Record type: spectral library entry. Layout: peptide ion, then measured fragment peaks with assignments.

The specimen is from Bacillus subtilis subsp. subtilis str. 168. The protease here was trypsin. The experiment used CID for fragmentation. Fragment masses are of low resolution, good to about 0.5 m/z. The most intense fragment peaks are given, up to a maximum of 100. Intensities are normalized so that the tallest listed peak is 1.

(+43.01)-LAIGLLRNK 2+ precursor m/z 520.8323
157.05  0.05 b1+ / 228.07  0.14 b2+ / 229.15  0.02 / 242.19  0.01 / 261.16  0.02 / 285.26  0.02 /
289.26  0.01 / 301.26  0.02 / 311.16  0.04 / 313.40  0.01 / 328.15  0.08 / 341.17  0.04 b3+ /
350.91  0.04 y6++ / 372.31  0.04 / 398.29  0.10 b4+ / 399.33  0.02 / 407.41  0.17 y7++ / 417.29  0.06 y3+ /
424.17  0.03 / 440.52  0.01 / 441.42  0.06 / 442.90  0.25 y8++ / 452.07  0.01 / 481.86  0.01 /
490.21  0.02 / 490.85  0.04 / 499.43  1.00 / 500.33  0.01 / 501.30  0.09 / 502.48  0.02 /
503.57  0.05 / 505.57  0.01 / 511.18  0.02 / 512.17  0.17 prec-H2O++ / 513.02  0.05 / 530.35  0.07 y4+ /
531.41  0.02 y4+ iso1 / 540.41  0.04 / 572.47  0.02 / 600.35  0.13 / 643.46  0.07 y5+ / 644.49  0.02 y5+ iso1 /
669.28  0.03 / 682.51  0.03 y6-H2O+ / 683.51  0.05 y6-NH3+ / 700.47  0.43 y6+ / 701.56  0.13 y6+ iso1 / 713.46  0.23 /
723.24  0.01 / 740.58  0.02 / 780.56  0.05 b7+ / 781.61  0.02 b7+ iso1 / 795.59  0.02 y7-H2O+ / 796.62  0.01 /
797.64  0.01 / 798.46  0.01 / 813.55  0.07 y7+ / 814.58  0.02 y7+ iso1 / 867.47  0.02 / 884.63  0.04 y8+ /
894.59  0.02 b8+ / 895.61  0.01 b8+ iso1 / 912.71  0.03
Conf.: 85%

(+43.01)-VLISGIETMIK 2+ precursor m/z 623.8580
217.19  0.01 / 255.26  0.02 / 256.14  0.25 b2+ / 260.26  0.06 y2+ / 296.03  0.02 / 298.30  0.01 /
314.29  0.07 / 341.23  0.05 a3+ / 344.13  0.01 / 362.33  0.02 / 365.69  0.01 / 369.20  0.39 b3+ /
391.26  0.07 y3+ / 413.29  0.01 / 438.26  0.03 b4-H2O+ / 454.55  0.01 / 456.29  0.33 b4+ / 467.77  0.02 /
474.35  0.01 / 475.36  0.01 / 487.39  0.02 / 492.31  0.23 y4+ / 492.93  0.02 / 494.65  0.03 /
495.35  0.18 b5-H2O+ / 496.30  0.06 / 503.77  0.01 / 508.68  0.01 / 511.32  0.01 / 512.46  0.01 /
513.44  0.05 b5+ / 525.24  0.03 / 528.44  0.01 / 538.43  0.02 / 540.30  0.02 / 544.03  0.05 /
552.81  0.15 y10++ / 558.71  0.01 / 563.36  0.01 / 570.76  0.01 / 579.37  0.02 / 580.39  0.02 /
581.43  0.01 / 585.48  0.01 / 587.49  0.01 / 593.29  0.02 / 595.42  0.03 / 596.43  0.02 /
601.76  0.03 / 602.48  0.13 / 603.43  0.10 / 604.24  0.01 / 605.49  0.07 / 606.29  0.05 /
607.66  0.02 / 608.59  0.01 / 609.70  0.05 / 612.48  0.01 / 613.53  0.04 / 614.90  0.26 prec-H2O++ /
644.67  0.01 / 663.29  0.02 / 682.54  0.03 / 698.56  0.01 / 713.72  0.01 / 716.60  0.01 /
734.48  0.18 y6+ / 743.09  0.01 / 746.54  0.01 / 755.45  0.12 b7+ / 756.17  0.01 / 773.58  0.03 y7-H2O+ /
791.51  0.90 y7+ / 792.40  0.01 y7+ iso1 / 799.09  0.02 / 800.03  0.01 / 827.69  0.02 / 838.65  0.01 /
855.94  0.02 / 856.60  0.10 b8+ / 858.45  0.01 / 860.62  0.06 y8-H2O+ / 861.63  0.01 y8-H2O+ iso1 / 870.22  0.01 /
878.56  1.00 y8+ / 879.73  0.02 y8+ iso1 / 881.70  0.01 / 962.28  0.01 / 968.17  0.03 / 969.40  0.10 /
973.71  0.02 y9-H2O+ / 986.91  0.02 / 987.65  0.05 b9+ / 991.61  0.31 y9+ / 992.26  0.01 / 1014.51  0.01 /
1099.38  0.02 / 1100.55  0.47 b10+ / 1101.30  0.01 / 1104.79  0.17 y10+
Conf.: 90%